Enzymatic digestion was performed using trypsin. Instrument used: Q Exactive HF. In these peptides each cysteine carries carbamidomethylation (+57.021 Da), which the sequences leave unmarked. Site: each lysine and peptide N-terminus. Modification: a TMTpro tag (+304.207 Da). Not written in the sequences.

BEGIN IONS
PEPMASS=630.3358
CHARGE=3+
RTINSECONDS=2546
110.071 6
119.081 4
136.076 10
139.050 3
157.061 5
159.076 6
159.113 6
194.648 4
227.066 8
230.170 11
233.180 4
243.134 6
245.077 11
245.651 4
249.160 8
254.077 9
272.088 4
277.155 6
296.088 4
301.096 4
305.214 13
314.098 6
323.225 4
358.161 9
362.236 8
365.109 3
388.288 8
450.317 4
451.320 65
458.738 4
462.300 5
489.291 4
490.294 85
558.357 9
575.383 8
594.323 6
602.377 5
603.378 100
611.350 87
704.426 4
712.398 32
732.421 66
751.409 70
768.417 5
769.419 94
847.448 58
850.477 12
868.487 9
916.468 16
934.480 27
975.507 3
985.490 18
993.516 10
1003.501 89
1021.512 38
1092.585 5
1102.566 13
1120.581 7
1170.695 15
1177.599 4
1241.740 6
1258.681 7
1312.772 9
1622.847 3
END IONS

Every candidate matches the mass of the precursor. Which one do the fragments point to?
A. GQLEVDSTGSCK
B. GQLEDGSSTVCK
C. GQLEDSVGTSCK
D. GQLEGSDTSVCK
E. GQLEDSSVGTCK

Option: E; peptide: GQLEDSSVGTCK.

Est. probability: 99%
Peak assignments: y1 (451.32), y2 (611.35), y3 (712.40), y4 (769.42), y5 (868.49), b1 (362.24), b2 (490.29), b3 (603.38), b4 (732.42), b5 (847.45), b6 (934.48), b7 (1021.51), b8 (1120.58), b9 (1177.60), y2-17 (594.32), y4-18 (751.41), y5-18 (850.48), b6-18 (916.47), b7-18 (1003.50), b8-18 (1102.57), a2 (462.30), a3 (575.38), a4 (704.43), a7 (993.52), a8 (1092.59), int GT (159.08), int ED-18 (227.07), int LE (243.13), int ED (245.08), int LED (358.16), tag ion (305.21)